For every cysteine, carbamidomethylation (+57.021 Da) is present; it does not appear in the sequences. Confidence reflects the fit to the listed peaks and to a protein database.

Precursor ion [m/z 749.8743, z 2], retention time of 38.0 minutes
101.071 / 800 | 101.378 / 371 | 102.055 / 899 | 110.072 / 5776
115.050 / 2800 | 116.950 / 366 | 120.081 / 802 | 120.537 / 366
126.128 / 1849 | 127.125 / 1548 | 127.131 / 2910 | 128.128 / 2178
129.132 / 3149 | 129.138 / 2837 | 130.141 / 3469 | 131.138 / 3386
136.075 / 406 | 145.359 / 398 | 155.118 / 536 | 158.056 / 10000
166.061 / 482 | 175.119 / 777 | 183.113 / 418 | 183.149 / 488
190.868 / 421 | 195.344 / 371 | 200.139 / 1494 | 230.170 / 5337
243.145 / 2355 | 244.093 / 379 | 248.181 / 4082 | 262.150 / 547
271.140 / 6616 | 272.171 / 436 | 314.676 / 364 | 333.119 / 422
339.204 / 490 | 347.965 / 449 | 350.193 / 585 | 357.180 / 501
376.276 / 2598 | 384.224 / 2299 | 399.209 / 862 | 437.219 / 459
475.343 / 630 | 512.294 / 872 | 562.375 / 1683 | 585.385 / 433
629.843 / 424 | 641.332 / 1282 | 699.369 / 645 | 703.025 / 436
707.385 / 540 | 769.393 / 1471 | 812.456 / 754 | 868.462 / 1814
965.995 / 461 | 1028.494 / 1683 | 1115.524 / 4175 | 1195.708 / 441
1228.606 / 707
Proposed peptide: (+43.01)-NLLSCVQEIHSR 0.99
PTMs: carbamylation on the N-terminus
Matched intensity: 44%
Bonds covered: 11 of 11
Protein match: Midasin (MDN1, Q9NU22)
Protein positions: 4255-4266
Observed mass: 1497.734 Da
Fragment matches:
y1	175.119
y2	262.150
y3	399.209
y4	512.294
y5	641.332
y6	769.393
y7	868.462
y8	1028.494
y9	1115.524
y10	1228.606
b1	158.056
b2	271.140
b3	384.224
a2	243.145
immonium Q	101.071
immonium E	102.055
immonium H	110.072

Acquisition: The origin of the sample is Homo sapiens. Conditions of this sample: strain: U1810; material: lung cancer cell line cells; time: 32 h after transfection; method: TMT-10plex, HiRIEF, Q Exactive. Proteins were subjected to digestion with trypsin. The experiment used HCD for fragmentation.